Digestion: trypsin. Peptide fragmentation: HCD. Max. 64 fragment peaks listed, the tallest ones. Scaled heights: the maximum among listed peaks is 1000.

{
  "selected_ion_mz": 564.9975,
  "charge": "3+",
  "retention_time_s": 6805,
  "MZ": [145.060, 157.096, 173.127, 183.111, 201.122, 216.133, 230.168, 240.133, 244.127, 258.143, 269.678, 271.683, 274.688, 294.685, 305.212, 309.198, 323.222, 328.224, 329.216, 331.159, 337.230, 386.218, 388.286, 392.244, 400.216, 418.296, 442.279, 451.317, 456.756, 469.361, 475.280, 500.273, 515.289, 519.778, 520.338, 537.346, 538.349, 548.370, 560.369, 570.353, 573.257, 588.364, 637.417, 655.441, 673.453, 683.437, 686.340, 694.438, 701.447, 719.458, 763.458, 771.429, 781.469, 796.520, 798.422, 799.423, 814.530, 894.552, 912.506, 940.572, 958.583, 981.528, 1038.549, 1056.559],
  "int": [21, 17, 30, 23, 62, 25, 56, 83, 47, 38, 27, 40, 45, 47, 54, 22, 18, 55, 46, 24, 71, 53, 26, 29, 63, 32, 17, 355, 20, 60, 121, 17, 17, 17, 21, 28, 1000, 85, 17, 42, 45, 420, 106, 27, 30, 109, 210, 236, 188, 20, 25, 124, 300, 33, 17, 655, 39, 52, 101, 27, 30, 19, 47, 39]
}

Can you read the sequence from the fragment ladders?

Precursor record: m/z 564.9975 | charge 3+ | neutral mass 1691.971 Da.

y series from the C-terminal end, starting value H2O + H+ (19.018):
y1 451.317: +432.299 = K(+304.21)
y2 538.349: +87.032 = S
y3 637.417: +99.068 = V
y4 694.438: +57.021 = G
y5 781.469: +87.031 = S
y6 894.552: +113.083 = L/I
MH+ - last y ion: 798.43 = an unread stretch

b-ion series, N-terminus onward, starting at 1.007 (a proton):
b1 392.244: +391.237 = S with the terminal +304.21
b2 573.257: +181.013 = T(+79.97)
b3 686.340: +113.083 = L/I
b4 799.423: +113.083 = L/I
b5 912.506: +113.083 = L/I
b7 1056.559: +144.053 = a gap (could be G + S, in either order)
From the final b ion to the full peptide (MH+, water subtracted): 618.41 = an unread stretch

The spectrum matches (+304.21)-ST(+79.97)LIISGVSK(+304.21), whose calculated mass is 1691.972 Da. The mass differences alone cannot distinguish L from I.

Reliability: 95%
Next best: (+304.21)-S(+79.97)TLIISGVSK(+304.21), probability 5%
Ions assigned, taking the likeliest candidate: 145.060 -> internal-SG, 157.096 -> internal-GV, 173.127 -> internal-IS-CO, 183.111 -> internal-IS-H2O, 201.122 -> internal-IS, 240.133 -> internal-ISG-H2O, 244.127 -> internal-SGV, 258.143 -> internal-ISG, 269.678 -> y2²⁺, 305.212 -> tag ion, 331.159 -> internal-SGVS, 392.244 -> b1, 451.317 -> y1, 475.280 -> b2-H3PO4, 520.338 -> y2-H2O, 538.349 -> y2, 573.257 -> b2, 588.364 -> b3-H3PO4, 637.417 -> y3, 686.340 -> b3, 694.438 -> y4, 701.447 -> b4-H3PO4, 763.458 -> y5-H2O, 771.429 -> a4, 781.469 -> y5, 799.423 -> b4, 814.530 -> b5-H3PO4, 894.552 -> y6, 912.506 -> b5, 958.583 -> b7-H3PO4, 981.528 -> b6-H2O, 1038.549 -> b7-H2O, 1056.559 -> b7